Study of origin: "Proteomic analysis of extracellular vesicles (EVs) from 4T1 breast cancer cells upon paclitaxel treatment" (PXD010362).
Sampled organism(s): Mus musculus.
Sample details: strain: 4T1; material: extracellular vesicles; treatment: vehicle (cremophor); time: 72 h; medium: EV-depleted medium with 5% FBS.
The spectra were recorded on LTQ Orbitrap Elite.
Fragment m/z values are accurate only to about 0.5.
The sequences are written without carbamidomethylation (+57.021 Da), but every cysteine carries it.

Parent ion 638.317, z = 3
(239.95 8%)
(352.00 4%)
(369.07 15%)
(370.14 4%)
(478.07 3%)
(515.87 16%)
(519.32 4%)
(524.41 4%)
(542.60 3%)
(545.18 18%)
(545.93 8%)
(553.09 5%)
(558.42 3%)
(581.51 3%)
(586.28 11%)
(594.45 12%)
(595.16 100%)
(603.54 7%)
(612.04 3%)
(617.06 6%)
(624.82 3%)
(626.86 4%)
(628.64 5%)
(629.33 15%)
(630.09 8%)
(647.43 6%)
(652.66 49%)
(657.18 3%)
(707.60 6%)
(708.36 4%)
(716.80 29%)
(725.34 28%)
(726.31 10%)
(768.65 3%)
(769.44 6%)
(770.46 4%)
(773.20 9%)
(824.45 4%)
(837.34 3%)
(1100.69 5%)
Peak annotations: y5 (519.32); y6 (647.43); y10++ (545.18); y11++ (595.16); y12++ (652.66); y13++ (716.80); y13+++ (478.07); y14++ (773.20); y14+++ (515.87); y15++ (837.34); b2 (239.95); b3 (369.07); b6 (725.34); b7 (824.45); y6-H2O (629.33); b11-H2O++ (624.82); y11-NH3++ or y11-H2O++ (586.28); b6 M+1 (726.31)
Peptide matches:
1. [-17.0265]-QQELKDVGNRDQMAAAR (confidence 0.99)
Modified residues: ammonia loss on the N-terminus
Calculated mass: 1911.9221 Da
Intensity explained: 75%
Taxon: Mus musculus
Order not shown by the fragments: Q1-Q2, G8-D11, M13-R17